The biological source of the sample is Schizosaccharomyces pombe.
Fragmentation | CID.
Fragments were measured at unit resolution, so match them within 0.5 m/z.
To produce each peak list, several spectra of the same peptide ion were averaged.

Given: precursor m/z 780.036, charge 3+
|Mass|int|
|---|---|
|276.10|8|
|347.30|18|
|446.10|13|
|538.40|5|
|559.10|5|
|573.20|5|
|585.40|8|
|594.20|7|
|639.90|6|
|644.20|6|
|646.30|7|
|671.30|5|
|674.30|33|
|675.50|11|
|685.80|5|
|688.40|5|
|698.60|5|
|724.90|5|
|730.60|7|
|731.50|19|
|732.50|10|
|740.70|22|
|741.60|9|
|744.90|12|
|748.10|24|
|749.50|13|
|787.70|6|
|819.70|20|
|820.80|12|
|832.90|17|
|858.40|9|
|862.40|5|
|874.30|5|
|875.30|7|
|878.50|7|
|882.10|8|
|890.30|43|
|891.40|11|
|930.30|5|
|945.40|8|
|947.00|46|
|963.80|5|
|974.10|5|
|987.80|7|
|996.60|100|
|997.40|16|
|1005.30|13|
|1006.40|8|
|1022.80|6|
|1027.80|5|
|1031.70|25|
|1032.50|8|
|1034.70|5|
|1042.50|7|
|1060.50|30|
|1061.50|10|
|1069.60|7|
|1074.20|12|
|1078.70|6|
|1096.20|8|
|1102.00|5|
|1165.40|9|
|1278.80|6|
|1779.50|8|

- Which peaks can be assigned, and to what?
  y2 276.10, y3 347.30, y4 446.10, y5 559.10, b5 585.40, b11++ 639.90, y6 674.30, b12-H2O++ 688.40, y13++ 724.90, b13++ 740.70, b6 748.10, b15++ 832.90, y8 858.40, a8 862.40, b8 or b16++ 890.30, y9 945.40, b17++ 947.00, b18++ 996.60, b9 1005.30, b9 isotope 1006.40, b19-H2O++ 1022.80, b19++ 1031.70, y10-H2O 1042.50, y10 1060.50, y10 isotope 1061.50, b10 1165.40, b16 1779.50

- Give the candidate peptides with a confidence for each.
  MPENLYAADC[Carbamidomethyl]IDSALDLVAEK
Estimated probability: 99%

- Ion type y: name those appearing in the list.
  y2, y3, y4, y5, y6, y8, y9, y10 and y13.

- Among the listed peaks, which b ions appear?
  b5, b6, b9, b10, b11, b13, b15, b16, b17, b18 and b19.